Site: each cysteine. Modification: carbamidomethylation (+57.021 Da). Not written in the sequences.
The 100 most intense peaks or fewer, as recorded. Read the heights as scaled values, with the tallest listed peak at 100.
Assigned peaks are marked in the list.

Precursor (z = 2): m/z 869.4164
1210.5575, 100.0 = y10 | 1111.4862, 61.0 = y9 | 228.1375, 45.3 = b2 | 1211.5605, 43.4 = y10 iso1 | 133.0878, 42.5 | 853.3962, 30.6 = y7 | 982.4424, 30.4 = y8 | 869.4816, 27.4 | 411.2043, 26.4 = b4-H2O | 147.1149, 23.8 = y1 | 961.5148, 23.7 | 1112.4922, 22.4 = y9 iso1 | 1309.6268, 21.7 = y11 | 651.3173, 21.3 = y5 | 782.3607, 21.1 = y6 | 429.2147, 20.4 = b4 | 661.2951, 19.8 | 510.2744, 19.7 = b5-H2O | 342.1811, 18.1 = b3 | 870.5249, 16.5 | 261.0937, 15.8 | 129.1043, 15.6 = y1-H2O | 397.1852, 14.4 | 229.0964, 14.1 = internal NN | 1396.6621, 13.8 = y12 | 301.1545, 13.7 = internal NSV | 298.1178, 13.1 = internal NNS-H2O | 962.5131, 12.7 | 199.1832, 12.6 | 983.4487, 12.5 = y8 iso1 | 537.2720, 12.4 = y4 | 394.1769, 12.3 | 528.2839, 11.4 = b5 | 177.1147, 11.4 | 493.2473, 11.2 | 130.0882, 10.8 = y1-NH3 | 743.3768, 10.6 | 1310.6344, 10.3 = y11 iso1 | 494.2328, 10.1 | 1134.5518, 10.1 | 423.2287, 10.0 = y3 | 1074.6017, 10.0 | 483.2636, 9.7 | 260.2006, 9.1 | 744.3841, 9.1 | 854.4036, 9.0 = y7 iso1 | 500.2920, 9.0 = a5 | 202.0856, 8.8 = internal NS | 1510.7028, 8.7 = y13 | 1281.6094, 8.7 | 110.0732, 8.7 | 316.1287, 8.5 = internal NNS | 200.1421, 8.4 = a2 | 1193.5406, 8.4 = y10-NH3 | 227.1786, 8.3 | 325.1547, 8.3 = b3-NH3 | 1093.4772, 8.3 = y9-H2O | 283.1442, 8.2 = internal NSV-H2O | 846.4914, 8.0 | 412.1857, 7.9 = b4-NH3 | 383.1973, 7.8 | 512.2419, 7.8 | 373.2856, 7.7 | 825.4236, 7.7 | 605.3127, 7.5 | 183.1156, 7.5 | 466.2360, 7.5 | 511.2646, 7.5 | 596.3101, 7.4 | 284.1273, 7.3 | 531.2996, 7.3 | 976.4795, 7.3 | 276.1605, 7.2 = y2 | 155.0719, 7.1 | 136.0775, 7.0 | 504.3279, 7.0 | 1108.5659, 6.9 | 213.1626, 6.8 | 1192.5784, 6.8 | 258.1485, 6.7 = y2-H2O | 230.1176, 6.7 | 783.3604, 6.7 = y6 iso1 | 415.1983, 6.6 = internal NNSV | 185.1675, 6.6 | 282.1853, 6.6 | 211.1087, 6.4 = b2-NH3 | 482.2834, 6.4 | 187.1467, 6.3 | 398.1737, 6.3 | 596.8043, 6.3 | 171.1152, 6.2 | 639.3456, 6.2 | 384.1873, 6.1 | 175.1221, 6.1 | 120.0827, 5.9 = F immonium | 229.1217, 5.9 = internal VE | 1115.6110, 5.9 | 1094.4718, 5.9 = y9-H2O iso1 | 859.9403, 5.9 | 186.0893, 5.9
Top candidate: LNNSVVEEAMNNFEK
Certainty: very likely, 90%
Modified residues: none
Chemical formula: C73H116N20O27S
Monoisotopic mass: 1736.8039 Da
Error: +8.2 ppm
Matched intensity: 59%
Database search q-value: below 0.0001
Precursor neutral mass: 1736.818 Da

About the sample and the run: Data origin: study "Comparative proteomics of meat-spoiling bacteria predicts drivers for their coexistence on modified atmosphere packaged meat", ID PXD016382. Sample conditions: material: bacterial cells; medium: meat simulation medium; time: exponential growth phase. Cleaved with trypsin. Recorded with HCD fragmentation (instrument: Q Exactive HF-X).